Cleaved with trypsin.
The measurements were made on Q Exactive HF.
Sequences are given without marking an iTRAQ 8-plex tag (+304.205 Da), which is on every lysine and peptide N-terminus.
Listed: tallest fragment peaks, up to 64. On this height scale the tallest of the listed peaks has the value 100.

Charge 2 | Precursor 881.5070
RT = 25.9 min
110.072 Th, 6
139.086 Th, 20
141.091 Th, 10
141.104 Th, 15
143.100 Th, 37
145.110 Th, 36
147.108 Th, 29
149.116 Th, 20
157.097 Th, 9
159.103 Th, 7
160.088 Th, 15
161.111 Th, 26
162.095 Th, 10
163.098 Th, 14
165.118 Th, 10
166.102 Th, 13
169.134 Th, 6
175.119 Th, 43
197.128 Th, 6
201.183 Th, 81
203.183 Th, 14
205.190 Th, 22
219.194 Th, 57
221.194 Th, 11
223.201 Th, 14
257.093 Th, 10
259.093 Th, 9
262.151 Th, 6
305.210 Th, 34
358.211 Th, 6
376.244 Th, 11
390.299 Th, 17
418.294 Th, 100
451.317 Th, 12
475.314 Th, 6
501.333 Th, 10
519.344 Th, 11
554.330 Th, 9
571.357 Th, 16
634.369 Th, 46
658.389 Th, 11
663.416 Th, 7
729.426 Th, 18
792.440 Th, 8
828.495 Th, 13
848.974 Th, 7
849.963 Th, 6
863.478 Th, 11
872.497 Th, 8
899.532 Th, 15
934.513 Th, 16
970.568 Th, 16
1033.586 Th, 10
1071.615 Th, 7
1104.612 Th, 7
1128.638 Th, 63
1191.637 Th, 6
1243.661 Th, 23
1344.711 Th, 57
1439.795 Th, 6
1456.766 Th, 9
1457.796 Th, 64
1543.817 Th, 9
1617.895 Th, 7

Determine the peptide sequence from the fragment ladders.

Given a precursor m/z of 881.5070 and a charge of 2+, the neutral mass equals 1760.999 Da.

y series, read from the C-terminus, starting from water plus a proton (19.018):
y1 175.119: +156.101 = R
y2 262.151: +87.032 = S
y? 571.357: +309.206 = residues left unassigned
y? 658.389: +87.032 = S
y? 729.426: +71.037 = A
y? 828.495: +99.069 = V
y? 899.532: +71.037 = A
y? 970.568: +71.036 = A
y? 1071.615: +101.047 = T
y? 1128.638: +57.023 = G
y? 1243.661: +115.023 = tentatively D
y? 1344.711: +101.050 = T
Beyond the last y ion, up to the whole peptide (MH+): 417.30 = L/I with the terminal +304.21

b series, N-terminal end first, starting from the mass of a proton (1.007):
b1 418.294: +417.287 = L/I with the terminal +304.21
b2 519.344: +101.050 = T
b3 634.369: +115.025 = tentatively D
b5 792.440: +158.071 = a gap that could be A + S, or G + T
b6 863.478: +71.038 = A
b7 934.513: +71.035 = A
b8 1033.586: +99.073 = V
b9 1104.612: +71.026 = A

Partial sequence: LT(115.025 Da)GTAAVAS(309.206 Da)SR. Leu and Ile weigh the same, so both are written L.

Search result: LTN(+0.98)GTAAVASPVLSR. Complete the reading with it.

N(+0.98) weighs 115.027, for the gap of 115.025.
PVL weighs 309.205, for the gap of 309.206.
The peptide's calculated mass is 1760.994 Da.

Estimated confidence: 99%
Marked peaks: [(418.294, "b1"), (1128.638, "y12"), (1344.711, "y14"), (634.369, "b3"), (175.119, "y1"), (305.210, "tag ion"), (1243.661, "y13"), (729.426, "y7"), (390.299, "a1"), (934.513, "b7"), (571.357, "y5"), (970.568, "y10"), (899.532, "y9"), (828.495, "y8"), (519.344, "b2"), (658.389, "y6"), (863.478, "b6"), (1033.586, "b8"), (501.333, "b2-H2O"), (554.330, "y5-NH3"), (792.440, "b5"), (872.497, "precursor-H2O++"), (1071.615, "y11"), (1104.612, "b9"), (262.151, "y2"), (197.128, "int. PV"), (169.134, "int. PV-CO"), (358.211, "y3-NH3")]